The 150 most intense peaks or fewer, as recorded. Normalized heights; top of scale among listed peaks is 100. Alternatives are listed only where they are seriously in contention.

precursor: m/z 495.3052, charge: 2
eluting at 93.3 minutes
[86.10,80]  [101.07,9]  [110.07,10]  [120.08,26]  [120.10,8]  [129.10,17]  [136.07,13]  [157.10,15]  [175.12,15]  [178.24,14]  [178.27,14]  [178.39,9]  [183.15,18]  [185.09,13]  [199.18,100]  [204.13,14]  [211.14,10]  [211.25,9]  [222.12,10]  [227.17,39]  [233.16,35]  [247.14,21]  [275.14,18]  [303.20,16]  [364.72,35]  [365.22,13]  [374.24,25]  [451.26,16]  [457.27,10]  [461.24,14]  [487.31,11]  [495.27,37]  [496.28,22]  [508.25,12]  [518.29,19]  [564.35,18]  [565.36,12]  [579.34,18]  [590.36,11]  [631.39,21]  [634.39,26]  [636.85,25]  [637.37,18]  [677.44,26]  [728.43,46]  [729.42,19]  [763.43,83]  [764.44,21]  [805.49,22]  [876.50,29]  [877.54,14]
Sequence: ILEFIAVGK
Chance of being right: 99%
Alternative assignments: nothing close
PTMs: none | Formula: C48H80N10O12 | Theoretical neutral mass: 988.5957 Da | Mass error: +0.1 ppm | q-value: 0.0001 | Observed mass: 988.596 Da | Residues whose order the peaks leave open: G8-K9
Fragment ions: 199.18: a2 | 763.43: y7 | 86.10: immonium L/I | 227.17: b2 | 876.50: y8 | 120.08: immonium F | 634.39: y6 | 374.24: y4 | 764.44: y7 isotope | 129.10: y1-H2O | 303.20: y3 | 157.10: internal VG | 204.13: y2 | 461.24: internal EFIA | 487.31: y5

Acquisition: Proteins were cut into peptides with trypsin. Fragmentation was done with HCD.